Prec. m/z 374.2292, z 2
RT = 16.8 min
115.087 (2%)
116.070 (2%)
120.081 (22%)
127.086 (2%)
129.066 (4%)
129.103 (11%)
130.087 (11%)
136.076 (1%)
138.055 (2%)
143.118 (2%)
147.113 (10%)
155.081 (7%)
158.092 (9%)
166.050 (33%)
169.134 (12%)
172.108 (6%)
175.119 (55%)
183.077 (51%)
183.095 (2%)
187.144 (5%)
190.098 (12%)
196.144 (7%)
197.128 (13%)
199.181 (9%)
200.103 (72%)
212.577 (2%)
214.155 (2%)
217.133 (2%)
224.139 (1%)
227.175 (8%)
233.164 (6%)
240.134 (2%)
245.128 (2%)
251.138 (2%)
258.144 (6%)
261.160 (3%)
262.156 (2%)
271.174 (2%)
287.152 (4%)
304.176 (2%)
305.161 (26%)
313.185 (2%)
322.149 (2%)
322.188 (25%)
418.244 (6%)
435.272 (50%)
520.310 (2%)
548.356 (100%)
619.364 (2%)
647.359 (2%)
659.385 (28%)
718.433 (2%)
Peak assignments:
  175.119 y1 +R
  435.272 y3 +FL
  548.356 y4 +L
  200.103 b3 +AAG
  313.185 b4 +L
  158.092 y1-NH3
  271.174 y2-NH3
  418.244 y3-NH3
  659.385 y6-NH3
  115.087 a2
  172.108 a3
  129.066 internal AG
  233.164 internal LF-CO
  261.160 internal LF
  120.081 immonium F
First choice: AAGLFLR
Confidence in the match: 0.35
Lower-ranked matches: -

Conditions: Proteins were proteolysed with trypsin. Instrument of acquisition: Q Exactive.